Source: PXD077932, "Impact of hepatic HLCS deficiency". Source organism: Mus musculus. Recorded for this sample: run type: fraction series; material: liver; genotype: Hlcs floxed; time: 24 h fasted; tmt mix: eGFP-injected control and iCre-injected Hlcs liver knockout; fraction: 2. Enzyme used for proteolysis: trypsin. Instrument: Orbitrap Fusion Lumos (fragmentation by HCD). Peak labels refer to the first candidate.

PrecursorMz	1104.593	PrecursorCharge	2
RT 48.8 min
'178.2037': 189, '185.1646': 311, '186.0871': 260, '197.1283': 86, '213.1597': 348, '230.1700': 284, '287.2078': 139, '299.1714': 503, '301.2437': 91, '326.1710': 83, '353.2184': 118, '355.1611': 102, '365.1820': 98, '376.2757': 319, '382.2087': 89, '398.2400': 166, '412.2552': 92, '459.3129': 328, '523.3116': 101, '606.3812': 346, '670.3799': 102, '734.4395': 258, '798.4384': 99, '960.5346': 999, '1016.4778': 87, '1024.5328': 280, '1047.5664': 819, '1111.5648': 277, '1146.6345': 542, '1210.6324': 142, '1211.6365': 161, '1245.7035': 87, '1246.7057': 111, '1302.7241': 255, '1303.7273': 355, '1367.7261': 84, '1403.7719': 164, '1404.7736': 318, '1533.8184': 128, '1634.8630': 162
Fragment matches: y1 +K[+229.1629] (376.2757) | y2 +M[+15.9949] (523.3116) | y3 +F (670.3799) | y4 +Q (798.4384) | y6 +PE (1024.5328) | y7 +S (1111.5648) | y8 +V (1210.6324) | b2 +VL (213.1597) | b4 +GQ (398.2400) | y2-CH4SO (459.3129) | y3-CH4SO (606.3812) | y4-CH4SO (734.4395) | y6-CH4SO (960.5346) | y7-CH4SO (1047.5664) | y8-CH4SO (1146.6345) | y9-CH4SO (1245.7035) | y10-CH4SO (1302.7241) | y11-CH4SO (1403.7719) | a2 (185.1646) | LGQ internal (299.1714) | PEQ internal (355.1611) | LGQL internal (412.2552) | intact tag (230.1700) | y8 isotope (1211.6365) | y9-CH4SO isotope (1246.7057) | y10-CH4SO isotope (1303.7273)
Hits:
- VLGQLTETGVVSPEQFM[+15.9949]K[+229.1629] (99%)
Modified residues: oxidation on M17 and a TMT 6/10/11-plex tag on K18
Theoretical neutral mass: 2207.1711 Da
Backbone bonds with an ion: 9 of 17
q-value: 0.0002
From protein: Glucosamine 6-phosphate N-acetyltransferase (Gnpnat1, Q9JK38)
Species: Mus musculus
Precursor neutral mass: 2207.171 Da
Stretches of unproven order: V1-L2, G3-Q4, L5-V10, P13-E14